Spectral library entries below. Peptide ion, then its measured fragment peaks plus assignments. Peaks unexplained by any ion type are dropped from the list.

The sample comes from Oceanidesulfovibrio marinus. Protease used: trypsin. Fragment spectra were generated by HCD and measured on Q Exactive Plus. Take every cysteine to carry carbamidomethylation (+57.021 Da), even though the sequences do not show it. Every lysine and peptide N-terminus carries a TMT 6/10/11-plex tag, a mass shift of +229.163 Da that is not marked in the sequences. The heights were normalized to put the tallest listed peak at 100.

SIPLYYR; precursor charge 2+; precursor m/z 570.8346
pk 112.087 7 R-NH3 immonium,
pk 136.076 95 Y immonium,
pk 158.092 21 y1-NH3,
pk 175.119 100 y1,
pk 183.149 4 int(IP-CO),
pk 211.144 8 int(IP),
pk 230.170 55 intact tag,
pk 289.207 7 a1,
pk 299.138 10 int(YY-CO),
pk 317.201 40 b1,
pk 321.155 32 y2-NH3,
pk 327.133 6 int(YY),
pk 338.181 6 y2,
pk 374.207 5 int(PLY),
pk 402.291 21 a2,
pk 412.276 6 b2-H2O,
pk 430.286 67 b2,
pk 484.218 13 y3-NH3,
pk 527.338 5 b3,
pk 561.829 10 parent-H2O(2+),
pk 612.428 9 a4,
pk 640.422 56 b4,
pk 694.356 6 y5-NH3,
pk 711.382 39 y5,
pk 775.492 14 a5,
pk 803.486 39 b5,
pk 824.465 11 y6,
pk 938.551 4 a6,
pk 966.544 6 b6
Confidence: confident